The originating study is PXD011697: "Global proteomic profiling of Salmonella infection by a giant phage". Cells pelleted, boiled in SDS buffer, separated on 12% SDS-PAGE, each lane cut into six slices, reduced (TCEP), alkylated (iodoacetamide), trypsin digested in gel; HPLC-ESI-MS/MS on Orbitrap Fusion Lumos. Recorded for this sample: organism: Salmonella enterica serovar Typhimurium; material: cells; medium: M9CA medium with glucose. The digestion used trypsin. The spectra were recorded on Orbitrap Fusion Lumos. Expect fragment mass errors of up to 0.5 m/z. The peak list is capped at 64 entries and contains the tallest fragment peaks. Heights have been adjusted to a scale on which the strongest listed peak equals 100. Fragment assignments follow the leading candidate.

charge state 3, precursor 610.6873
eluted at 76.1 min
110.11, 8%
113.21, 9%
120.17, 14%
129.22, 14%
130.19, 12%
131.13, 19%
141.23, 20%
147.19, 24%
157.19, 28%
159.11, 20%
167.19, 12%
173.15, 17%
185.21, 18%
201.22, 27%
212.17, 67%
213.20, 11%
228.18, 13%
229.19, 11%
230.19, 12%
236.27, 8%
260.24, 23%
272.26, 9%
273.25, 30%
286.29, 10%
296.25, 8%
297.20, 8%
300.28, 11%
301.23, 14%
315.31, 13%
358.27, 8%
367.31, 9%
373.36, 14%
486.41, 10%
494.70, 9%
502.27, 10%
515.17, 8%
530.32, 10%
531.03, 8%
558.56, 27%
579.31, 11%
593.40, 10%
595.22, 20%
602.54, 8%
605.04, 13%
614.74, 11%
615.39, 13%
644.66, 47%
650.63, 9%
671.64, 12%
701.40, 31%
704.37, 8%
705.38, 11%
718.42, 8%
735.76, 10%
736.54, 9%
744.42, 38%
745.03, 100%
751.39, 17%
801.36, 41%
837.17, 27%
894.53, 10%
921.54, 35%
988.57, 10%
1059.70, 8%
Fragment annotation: 110.11 -> imm(H); 129.22 -> y1-H2O; 147.19 -> y1; 159.11 -> b2; 212.17 -> b3-H2O; 230.19 -> b3; 260.24 -> y2; 300.28 -> y5^2+; 373.36 -> y3; 486.41 -> y4; 494.70 -> y8^2+; 515.17 -> a6; 530.32 -> y9^2+; 595.22 -> y10^2+; 605.04 -> precursor-H2O^3+; 644.66 -> y11^2+; 701.40 -> y12^2+; 718.42 -> y6-H2O; 744.42 -> y13^2+; 801.36 -> y14^2+; 988.57 -> y8; 1059.70 -> y9
Candidate sequences:
  GTAISLVEAHDHLLLLK (0.99)
Chemical formula: C83H140N22O24; Calculated monoisotopic mass: 1829.0411 Da; Cleavages seen: 13 of 16; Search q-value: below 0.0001; Neutral mass: 1829.040 Da; Order not fixed by the main ion series: G1-T2, H10-H12